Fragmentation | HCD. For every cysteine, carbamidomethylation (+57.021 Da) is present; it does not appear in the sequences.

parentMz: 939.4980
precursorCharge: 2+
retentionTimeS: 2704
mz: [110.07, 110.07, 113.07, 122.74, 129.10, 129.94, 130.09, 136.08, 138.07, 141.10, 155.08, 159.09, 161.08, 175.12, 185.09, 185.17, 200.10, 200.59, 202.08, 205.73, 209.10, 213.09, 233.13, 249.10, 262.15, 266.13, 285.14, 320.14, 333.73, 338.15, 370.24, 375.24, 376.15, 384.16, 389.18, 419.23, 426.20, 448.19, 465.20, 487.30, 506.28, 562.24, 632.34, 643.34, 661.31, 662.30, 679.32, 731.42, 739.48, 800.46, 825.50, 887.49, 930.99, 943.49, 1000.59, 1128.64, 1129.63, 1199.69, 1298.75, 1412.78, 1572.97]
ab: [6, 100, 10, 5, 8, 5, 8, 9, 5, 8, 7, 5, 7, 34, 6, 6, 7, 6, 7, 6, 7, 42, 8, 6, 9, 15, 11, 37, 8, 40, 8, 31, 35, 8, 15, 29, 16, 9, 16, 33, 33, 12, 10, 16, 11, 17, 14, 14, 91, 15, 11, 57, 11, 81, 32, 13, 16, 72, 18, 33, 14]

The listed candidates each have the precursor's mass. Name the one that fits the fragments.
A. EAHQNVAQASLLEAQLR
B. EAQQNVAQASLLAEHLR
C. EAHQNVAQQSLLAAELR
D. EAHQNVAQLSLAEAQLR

D, EAHQNVAQLSLAEAQLR. A count of matched b and y ions gives 9 for A, 1 for B, 8 for C and 11 for D.

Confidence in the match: 99%
Annotated peaks:
imm(H): 110.07
y1: 175.12
internal AQ: 200.10
internal AH: 209.10
internal HQ: 266.13
b3-18: 320.14
b3: 338.15
b4-18: 448.19
y4: 487.30
b5-18: 562.24
b6-18: 661.31
b6-17: 662.30
b6: 679.32
y7: 800.46
y8: 887.49
prec-17(2+): 930.99
y9: 1000.59
y10: 1128.64
y11: 1199.69
y12: 1298.75
y13: 1412.78